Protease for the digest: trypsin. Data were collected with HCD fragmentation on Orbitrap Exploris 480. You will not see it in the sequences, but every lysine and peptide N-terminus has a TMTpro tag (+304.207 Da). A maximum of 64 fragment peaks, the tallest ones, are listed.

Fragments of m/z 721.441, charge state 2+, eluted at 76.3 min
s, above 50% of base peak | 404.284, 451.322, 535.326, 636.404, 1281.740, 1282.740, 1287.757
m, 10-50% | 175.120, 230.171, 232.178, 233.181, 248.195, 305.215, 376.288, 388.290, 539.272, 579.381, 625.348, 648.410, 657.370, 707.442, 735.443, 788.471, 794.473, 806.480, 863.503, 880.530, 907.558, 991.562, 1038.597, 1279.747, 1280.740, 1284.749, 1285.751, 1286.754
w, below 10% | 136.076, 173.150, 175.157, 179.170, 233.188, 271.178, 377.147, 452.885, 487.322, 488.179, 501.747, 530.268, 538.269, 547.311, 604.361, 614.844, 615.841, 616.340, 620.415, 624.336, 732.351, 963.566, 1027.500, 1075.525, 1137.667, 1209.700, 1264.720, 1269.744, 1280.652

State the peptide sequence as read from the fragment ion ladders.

Taking the precursor at m/z 721.441 with its charge of 2+, we get a neutral mass of 1440.867 Da.

The y series goes from the C-terminus, and its starting value is water plus a proton (19.018):
y1 451.322: +432.304 = K(+304.21)
y2 579.381: +128.059 = Q
y3 636.404: +57.023 = G
y4 707.442: +71.038 = A
y5 794.473: +87.031 = S
y6 907.558: +113.085 = L/I
y7 1038.597: +131.039 = M
Spacing between the final y ion and MH+: 403.28 = V with the terminal +304.21

b ladder from the N-terminus, baseline proton = 1.007:
b1 404.284: +403.277 = V with the terminal +304.21
b2 535.326: +131.042 = M
b3 648.410: +113.084 = L/I
b4 735.443: +87.033 = S
b5 806.480: +71.037 = A
b6 863.503: +57.023 = G
b7 991.562: +128.059 = Q
Taking water and the last b ion from MH+ leaves 432.30 = K(+304.21)

Match = VMLSAGQK, mass (calc.) = 1440.862 Da. Telling L from I takes more than these masses.

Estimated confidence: 99%
Ions assigned:
m/z 451.322: y1
m/z 579.381: y2
m/z 636.404: y3
m/z 707.442: y4
m/z 794.473: y5
m/z 907.558: y6
m/z 1038.597: y7
m/z 404.284: b1
m/z 535.326: b2
m/z 648.410: b3
m/z 735.443: b4
m/z 806.480: b5
m/z 863.503: b6
m/z 991.562: b7
m/z 788.471: b5-H2O
m/z 376.288: a1
m/z 620.415: a3
m/z 963.566: a7
m/z 305.215: tag ion